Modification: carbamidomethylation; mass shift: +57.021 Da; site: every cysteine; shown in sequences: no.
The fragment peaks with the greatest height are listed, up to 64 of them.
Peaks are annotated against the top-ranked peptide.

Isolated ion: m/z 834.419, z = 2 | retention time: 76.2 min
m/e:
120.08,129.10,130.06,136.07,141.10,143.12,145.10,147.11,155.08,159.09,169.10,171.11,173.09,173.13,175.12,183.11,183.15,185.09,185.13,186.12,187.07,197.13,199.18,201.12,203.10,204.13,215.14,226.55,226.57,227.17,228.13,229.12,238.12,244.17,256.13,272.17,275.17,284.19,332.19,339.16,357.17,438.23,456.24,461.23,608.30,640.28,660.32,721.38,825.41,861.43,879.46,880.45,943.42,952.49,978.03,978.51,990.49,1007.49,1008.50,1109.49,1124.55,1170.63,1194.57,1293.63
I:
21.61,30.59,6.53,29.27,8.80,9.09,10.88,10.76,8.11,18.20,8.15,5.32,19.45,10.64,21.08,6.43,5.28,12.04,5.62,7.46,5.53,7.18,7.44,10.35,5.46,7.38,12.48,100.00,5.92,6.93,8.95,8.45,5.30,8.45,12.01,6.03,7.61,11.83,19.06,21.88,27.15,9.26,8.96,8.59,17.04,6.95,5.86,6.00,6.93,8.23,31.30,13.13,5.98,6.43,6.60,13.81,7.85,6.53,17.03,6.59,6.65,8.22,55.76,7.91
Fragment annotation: 147.11 y1; 204.13 y2; 275.17 y3; 332.19 y4; 461.23 y5; 608.30 y6; 721.38 y7; 879.46 y9; 1008.50 y10; 1194.57 y11; 1293.63 y12; 173.09 b2; 660.32 b6; 129.10 y1-H2O; 186.12 y2-H2O; 861.43 y9-H2O; 990.49 y10-H2O; 155.08 b2-H2O; 256.13 b3-H2O; 357.17 b4-H2O; 456.24 b5-H2O; 145.10 a2; 825.41 prec-H2O++; 173.13 int. TV-CO; 183.11 int. TV-H2O; 185.09 int. TT-H2O; 187.07 int. EG; 197.13 int. TL-H2O; 201.12 int. TV; 203.10 int. TT; 215.14 int. TL; 120.08 imm. F; 159.09 imm. W
Ranked matches:
1. TATTVWEGTLFEGAGK (confidence 0.99)
Modified residues: none
Backbone bonds with an ion: 12 of 15
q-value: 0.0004
Precursor neutral mass: 1666.823 Da
Order not shown by the fragments: T1-A2, G8-T9

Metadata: Conditions of this sample: material: tomb wall material. Digestion was done with trypsin. The peptides were measured on Orbitrap Exploris 480.